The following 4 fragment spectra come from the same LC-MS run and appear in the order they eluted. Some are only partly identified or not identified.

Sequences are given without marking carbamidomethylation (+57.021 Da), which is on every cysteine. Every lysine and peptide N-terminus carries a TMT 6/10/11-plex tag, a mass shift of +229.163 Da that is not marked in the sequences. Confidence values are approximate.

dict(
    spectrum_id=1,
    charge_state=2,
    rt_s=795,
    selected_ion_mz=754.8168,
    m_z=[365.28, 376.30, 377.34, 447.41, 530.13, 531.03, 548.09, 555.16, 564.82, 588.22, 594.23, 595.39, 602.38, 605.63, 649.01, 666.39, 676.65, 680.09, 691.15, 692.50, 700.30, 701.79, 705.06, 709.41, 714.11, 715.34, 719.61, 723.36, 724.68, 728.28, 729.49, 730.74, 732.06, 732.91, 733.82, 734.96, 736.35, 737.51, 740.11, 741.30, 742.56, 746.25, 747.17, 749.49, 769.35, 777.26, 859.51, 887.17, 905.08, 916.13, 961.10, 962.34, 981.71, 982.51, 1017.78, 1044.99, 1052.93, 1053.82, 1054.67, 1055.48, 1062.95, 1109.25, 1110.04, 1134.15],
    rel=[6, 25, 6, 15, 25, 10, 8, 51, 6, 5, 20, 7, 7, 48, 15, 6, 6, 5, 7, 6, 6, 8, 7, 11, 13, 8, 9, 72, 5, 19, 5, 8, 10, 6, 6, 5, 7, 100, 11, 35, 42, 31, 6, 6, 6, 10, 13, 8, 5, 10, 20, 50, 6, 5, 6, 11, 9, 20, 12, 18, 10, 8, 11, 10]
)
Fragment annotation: no ion series assigned
Proposed sequence: no peptide assigned

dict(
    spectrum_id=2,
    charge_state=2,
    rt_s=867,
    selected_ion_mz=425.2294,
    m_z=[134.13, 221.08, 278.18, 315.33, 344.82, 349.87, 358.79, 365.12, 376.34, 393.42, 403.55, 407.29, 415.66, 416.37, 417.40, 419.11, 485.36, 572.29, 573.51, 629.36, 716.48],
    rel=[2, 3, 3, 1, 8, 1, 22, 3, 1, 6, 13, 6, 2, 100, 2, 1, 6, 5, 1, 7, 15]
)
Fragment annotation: no ion series assigned
Proposed sequence: unassigned

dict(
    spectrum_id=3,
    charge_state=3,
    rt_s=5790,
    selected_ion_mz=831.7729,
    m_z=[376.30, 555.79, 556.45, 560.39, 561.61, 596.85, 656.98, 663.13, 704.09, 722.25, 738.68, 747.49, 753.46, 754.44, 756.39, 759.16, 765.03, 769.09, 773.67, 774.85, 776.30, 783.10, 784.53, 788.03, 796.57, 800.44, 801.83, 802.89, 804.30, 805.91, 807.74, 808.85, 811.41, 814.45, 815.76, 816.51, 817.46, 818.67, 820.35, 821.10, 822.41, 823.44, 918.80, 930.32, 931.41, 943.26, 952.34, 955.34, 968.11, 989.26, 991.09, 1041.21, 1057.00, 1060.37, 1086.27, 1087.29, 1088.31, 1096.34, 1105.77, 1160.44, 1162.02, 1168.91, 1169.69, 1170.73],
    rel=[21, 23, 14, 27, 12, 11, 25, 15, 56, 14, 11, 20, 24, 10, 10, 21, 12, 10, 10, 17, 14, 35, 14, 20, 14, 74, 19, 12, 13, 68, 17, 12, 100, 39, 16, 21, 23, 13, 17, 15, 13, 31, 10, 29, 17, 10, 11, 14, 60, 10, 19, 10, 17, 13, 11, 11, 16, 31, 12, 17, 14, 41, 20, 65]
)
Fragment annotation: no ion series assigned
Proposed sequence: unidentified

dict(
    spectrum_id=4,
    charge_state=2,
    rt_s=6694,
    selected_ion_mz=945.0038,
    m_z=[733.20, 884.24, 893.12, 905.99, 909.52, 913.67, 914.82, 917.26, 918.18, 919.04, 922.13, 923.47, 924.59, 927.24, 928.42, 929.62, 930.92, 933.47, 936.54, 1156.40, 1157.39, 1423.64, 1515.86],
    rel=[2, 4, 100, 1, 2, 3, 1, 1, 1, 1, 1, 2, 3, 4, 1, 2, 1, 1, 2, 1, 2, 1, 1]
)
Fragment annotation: no ion series assigned
Proposed sequence: no confident match

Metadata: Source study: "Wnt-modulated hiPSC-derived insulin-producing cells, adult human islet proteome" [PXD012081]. The sample was obtained from Homo sapiens. Protease used: trypsin. How were the spectra acquired? On Orbitrap Fusion, using CID. Fragment masses are of low resolution, good to about 0.5 m/z.